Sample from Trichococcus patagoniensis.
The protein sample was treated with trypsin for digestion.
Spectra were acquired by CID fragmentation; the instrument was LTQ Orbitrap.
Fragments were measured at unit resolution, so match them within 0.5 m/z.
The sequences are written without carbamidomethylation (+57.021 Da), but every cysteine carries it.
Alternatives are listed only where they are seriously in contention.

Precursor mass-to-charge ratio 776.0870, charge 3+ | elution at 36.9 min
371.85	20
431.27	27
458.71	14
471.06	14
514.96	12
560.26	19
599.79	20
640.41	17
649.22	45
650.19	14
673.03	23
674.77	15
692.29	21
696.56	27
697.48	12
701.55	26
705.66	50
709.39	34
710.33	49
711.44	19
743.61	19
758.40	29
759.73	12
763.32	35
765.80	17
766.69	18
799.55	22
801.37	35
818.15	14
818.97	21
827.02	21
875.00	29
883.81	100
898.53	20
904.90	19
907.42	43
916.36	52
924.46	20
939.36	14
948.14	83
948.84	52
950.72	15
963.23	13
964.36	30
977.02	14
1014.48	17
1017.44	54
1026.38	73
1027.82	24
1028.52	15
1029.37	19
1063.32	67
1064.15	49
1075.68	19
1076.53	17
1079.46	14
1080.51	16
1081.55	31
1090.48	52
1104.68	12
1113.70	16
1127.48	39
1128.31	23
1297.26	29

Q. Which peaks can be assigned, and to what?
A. y4 = 431.27, y8^2+ = 458.71, y5 = 560.26, b11^2+ = 599.79, b12-18^2+ = 640.41, b12^2+ = 649.22, y12^2+ = 674.77, b13^2+ = 705.66, y19^3+ = 709.39, b7-18 = 710.33, b7-18 isotope = 711.44, y13^2+ = 743.61, b14^2+ = 763.32, y7 = 801.37, b16-18^2+ = 875.00, b16^2+ = 883.81, y16-18^2+ or y8-18 = 898.53, y16^2+ = 907.42, y8 = 916.36, b17^2+ = 948.84, y17^2+ = 964.36, b18^2+ = 977.02, b19-18^2+ = 1017.44, b19^2+ = 1026.38, y18^2+ = 1028.52, y9 = 1029.37, y19^2+ = 1063.32, b20-18^2+ = 1081.55, b20^2+ = 1090.48

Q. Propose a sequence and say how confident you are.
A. VTAQLNTLHYGVIDQIEGVQK (confidence 99%)

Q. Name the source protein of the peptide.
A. Amino acid ABC transporter substrate-binding protein (PAAT family) (C8U37_101212, A0A2T5IRC8), residues 164 to 184.

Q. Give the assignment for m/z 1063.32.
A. The peak at m/z 1063.32 is assigned to y19^2+, which represents the last 19 residues (AQLNTLHYGVIDQIEGVQK), charge 2+.

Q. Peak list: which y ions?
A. y4, y5, y7, y8, y9, y12, y13, y16, y17, y18 and y19.

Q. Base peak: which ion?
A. m/z 883.81 represents b16^2+, namely the first 16 residues (VTAQLNTLHYGVIDQI), charge 2+.